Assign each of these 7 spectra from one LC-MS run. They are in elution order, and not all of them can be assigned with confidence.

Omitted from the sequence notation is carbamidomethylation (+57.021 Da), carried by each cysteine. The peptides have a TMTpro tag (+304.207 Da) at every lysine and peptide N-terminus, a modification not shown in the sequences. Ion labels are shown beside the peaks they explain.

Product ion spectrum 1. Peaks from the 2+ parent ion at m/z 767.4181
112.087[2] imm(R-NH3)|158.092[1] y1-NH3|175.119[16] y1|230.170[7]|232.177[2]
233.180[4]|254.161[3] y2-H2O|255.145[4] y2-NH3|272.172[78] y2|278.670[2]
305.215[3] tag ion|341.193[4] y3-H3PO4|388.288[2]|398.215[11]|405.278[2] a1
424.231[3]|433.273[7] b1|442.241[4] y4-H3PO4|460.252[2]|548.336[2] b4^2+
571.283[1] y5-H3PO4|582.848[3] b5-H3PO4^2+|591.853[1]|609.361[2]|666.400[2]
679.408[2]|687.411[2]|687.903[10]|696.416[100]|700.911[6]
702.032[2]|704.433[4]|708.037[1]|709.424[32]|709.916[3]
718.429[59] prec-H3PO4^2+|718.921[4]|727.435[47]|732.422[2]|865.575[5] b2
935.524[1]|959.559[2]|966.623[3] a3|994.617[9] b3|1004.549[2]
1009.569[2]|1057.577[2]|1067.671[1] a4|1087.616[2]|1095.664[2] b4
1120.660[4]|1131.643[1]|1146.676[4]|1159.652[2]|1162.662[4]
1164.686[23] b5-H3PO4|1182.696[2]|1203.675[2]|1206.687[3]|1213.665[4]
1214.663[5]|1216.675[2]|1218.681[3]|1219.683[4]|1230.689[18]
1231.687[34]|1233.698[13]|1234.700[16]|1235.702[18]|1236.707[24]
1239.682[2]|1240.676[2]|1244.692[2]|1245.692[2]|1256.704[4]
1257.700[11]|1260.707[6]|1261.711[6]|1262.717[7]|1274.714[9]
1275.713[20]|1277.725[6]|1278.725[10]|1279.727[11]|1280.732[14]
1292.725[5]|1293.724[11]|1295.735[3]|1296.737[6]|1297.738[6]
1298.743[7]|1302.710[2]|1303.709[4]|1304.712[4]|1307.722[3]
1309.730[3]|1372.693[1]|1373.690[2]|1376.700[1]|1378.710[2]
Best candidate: QKETS[Phospho]PR 0.99
Monoisotopic mass: 1532.8209 Da; Mass error: +0.5 ppm; Share of listed intensity explained: 28%; Bond coverage: 6 of 6; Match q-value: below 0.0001; Species: Homo sapiens

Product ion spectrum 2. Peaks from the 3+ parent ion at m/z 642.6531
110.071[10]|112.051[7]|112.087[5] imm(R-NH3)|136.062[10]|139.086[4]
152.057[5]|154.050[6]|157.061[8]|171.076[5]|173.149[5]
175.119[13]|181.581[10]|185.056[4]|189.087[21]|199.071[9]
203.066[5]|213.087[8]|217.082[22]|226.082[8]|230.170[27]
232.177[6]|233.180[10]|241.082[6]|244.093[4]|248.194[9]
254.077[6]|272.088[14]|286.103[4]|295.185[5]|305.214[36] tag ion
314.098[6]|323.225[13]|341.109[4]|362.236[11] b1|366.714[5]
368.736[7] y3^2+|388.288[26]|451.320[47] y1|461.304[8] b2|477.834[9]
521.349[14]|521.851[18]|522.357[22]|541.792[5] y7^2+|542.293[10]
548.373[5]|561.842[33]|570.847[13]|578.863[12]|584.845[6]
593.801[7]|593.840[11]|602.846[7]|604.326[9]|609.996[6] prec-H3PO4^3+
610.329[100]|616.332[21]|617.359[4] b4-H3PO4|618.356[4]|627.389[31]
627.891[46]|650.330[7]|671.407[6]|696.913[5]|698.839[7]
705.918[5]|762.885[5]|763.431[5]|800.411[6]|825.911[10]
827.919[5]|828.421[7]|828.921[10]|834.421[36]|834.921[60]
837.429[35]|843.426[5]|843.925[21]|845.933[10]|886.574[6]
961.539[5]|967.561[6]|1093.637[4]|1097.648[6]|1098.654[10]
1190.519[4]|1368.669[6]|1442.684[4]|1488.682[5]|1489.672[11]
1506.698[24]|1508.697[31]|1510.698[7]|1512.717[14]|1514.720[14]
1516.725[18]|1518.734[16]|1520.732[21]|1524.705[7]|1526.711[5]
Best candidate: GVS[Phospho]SESSGDREK 0.45; GVSS[Phospho]ESSGDREK 0.45
Species: Homo sapiens

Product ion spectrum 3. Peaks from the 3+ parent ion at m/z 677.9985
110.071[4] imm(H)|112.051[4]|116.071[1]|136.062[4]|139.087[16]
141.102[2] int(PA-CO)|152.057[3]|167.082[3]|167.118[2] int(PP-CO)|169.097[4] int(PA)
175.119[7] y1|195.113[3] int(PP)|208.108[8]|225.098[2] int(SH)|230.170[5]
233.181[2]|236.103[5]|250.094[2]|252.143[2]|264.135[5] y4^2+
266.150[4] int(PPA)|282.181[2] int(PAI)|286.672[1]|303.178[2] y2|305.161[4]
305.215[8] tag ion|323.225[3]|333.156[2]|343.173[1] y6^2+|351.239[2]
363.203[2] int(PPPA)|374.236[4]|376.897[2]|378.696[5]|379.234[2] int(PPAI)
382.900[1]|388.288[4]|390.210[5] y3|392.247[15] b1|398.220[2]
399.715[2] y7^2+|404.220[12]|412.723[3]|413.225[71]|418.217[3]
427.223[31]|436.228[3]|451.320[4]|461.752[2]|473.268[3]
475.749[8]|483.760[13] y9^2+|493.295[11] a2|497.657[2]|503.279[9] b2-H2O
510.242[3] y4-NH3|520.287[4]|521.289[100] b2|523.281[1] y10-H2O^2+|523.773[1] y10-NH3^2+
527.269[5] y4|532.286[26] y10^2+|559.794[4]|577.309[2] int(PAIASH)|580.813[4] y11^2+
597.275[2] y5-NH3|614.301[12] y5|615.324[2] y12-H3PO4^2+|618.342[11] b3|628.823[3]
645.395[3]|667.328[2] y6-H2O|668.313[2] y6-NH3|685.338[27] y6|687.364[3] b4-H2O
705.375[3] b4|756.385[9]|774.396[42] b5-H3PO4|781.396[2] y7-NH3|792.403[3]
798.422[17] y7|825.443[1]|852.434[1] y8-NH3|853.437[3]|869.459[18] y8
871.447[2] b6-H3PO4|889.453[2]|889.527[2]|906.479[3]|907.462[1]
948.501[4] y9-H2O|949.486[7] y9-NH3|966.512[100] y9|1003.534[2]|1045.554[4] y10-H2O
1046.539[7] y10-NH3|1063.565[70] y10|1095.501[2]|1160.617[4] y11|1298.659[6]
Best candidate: SEPSS[Phospho]PPPAIASHSQR 0.99
Monoisotopic mass: 2030.9747 Da; Mass error: -0.5 ppm; Share of listed intensity explained: 68%; Bond coverage: 15 of 15; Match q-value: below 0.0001; Species: Homo sapiens

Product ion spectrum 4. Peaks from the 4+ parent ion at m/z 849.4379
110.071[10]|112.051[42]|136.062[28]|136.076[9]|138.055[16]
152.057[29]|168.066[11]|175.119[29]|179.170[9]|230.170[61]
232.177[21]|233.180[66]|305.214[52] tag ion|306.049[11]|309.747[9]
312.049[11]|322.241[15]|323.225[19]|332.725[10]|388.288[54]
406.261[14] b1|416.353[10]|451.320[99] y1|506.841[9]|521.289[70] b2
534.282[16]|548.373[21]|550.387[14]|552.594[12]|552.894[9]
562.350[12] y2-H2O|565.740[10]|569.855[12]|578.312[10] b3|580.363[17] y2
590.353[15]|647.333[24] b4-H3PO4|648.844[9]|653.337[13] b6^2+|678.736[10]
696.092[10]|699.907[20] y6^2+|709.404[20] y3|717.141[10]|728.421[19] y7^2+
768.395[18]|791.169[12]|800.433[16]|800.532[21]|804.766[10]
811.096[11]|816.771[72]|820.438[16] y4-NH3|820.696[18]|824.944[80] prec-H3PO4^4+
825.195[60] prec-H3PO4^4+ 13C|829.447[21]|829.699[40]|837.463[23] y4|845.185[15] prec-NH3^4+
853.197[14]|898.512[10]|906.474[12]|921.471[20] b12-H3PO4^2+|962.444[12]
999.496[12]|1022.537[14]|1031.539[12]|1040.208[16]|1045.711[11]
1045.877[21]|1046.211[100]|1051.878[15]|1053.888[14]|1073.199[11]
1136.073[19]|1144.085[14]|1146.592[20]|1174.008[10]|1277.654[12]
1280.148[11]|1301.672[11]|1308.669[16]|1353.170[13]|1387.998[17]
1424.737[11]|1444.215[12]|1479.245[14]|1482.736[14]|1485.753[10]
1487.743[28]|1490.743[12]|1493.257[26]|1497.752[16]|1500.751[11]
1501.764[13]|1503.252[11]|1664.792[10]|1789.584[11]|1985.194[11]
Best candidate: TDGS[Phospho]QKTESSTEGKEQEEK 0.90
Monoisotopic mass: 3393.7295 Da; Mass error: -2.1 ppm; Share of listed intensity explained: 28%; Bond coverage: 10 of 18; Species: Homo sapiens

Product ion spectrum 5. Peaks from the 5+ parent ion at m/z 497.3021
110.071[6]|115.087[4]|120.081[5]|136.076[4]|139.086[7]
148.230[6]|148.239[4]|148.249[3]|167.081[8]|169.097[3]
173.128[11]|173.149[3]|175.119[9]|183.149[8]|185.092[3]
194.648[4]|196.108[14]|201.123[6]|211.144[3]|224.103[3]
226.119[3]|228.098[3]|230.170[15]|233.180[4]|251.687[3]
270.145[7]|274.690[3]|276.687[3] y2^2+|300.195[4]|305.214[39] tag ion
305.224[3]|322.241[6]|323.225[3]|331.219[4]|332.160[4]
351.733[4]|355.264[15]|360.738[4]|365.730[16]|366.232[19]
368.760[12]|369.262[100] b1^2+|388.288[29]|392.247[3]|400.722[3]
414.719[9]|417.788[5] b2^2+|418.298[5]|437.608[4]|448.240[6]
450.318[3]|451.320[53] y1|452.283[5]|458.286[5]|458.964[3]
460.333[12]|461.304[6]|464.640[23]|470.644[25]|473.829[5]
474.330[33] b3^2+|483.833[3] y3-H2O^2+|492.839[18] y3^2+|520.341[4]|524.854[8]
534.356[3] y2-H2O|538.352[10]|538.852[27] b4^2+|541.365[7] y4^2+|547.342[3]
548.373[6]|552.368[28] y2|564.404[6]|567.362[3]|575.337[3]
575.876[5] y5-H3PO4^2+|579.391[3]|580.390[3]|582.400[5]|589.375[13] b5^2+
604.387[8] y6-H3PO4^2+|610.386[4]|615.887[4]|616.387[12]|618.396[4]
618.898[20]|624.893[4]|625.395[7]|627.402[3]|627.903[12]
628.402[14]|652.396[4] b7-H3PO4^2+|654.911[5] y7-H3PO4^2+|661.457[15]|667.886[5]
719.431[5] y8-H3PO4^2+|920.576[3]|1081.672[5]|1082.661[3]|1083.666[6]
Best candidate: KPIETGS[Phospho]PKTK 0.99
Monoisotopic mass: 2481.4714 Da; Mass error: +1.1 ppm; Share of listed intensity explained: 39%; Bond coverage: 9 of 10; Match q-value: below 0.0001; Species: Homo sapiens

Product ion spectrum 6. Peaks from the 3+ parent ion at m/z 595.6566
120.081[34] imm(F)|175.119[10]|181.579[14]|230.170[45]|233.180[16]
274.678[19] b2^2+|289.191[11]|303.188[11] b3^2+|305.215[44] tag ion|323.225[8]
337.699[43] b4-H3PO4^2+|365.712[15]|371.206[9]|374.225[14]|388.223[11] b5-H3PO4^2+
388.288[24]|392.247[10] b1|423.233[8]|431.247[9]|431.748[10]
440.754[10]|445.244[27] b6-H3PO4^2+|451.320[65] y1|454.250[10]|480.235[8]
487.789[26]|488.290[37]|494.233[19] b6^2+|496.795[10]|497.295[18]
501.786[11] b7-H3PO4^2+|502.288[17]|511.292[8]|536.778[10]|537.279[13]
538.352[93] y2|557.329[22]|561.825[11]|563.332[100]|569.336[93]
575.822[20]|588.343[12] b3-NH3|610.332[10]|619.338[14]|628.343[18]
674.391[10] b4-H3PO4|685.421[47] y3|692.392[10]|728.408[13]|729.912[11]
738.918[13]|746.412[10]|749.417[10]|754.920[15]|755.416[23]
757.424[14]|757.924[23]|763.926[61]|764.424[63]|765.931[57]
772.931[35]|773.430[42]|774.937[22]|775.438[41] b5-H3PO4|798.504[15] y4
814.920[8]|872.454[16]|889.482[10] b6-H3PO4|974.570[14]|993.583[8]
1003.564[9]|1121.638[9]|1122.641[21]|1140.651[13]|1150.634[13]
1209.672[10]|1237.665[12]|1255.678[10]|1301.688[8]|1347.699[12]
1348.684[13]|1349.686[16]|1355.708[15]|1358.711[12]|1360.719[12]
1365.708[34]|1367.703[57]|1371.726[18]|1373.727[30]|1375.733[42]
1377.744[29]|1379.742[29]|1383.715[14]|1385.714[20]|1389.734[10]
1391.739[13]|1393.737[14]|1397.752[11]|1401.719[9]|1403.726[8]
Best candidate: SRGS[Phospho]TNLFSK 0.90; SRGST[Phospho]NLFSK 0.05
Monoisotopic mass: 1783.9479 Da; Mass error: +0.0 ppm; Share of listed intensity explained: 24%; Bond coverage: 7 of 9; Species: Homo sapiens

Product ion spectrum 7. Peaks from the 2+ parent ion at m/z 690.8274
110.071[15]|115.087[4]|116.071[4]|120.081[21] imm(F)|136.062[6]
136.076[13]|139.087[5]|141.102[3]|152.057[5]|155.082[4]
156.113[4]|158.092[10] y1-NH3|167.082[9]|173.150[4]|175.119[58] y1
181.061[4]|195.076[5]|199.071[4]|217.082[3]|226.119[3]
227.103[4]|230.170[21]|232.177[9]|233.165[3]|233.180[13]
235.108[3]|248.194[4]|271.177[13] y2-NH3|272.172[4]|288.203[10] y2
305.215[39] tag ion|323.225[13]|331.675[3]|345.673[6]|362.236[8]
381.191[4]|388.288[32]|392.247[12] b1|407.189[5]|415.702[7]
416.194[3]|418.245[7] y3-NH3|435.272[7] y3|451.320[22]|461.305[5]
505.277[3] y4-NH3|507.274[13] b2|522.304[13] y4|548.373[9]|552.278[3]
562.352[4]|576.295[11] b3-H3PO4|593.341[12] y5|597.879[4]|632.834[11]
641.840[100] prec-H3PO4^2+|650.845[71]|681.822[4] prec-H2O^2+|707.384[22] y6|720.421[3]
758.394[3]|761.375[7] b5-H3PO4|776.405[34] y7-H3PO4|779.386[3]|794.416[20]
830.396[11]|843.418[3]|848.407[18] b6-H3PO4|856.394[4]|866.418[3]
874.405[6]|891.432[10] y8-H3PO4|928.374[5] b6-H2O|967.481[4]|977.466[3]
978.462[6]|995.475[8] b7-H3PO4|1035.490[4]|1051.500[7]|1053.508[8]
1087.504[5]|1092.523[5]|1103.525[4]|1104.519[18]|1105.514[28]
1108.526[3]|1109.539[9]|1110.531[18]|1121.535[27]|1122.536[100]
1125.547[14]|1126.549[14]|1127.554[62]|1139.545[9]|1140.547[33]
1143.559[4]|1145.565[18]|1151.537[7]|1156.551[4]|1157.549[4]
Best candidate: SDS[Phospho]NASFLR 0.99
Monoisotopic mass: 1379.6407 Da; Mass error: -0.3 ppm; Share of listed intensity explained: 34%; Bond coverage: 8 of 8; Species: Homo sapiens

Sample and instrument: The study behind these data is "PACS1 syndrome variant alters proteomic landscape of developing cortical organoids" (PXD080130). Source organism: Homo sapiens. The sample: material: cortical organoids. Proteins were cut into peptides with trypsin. The peptide ions were fragmented by HCD; the mass spectrometer was Orbitrap Fusion Lumos.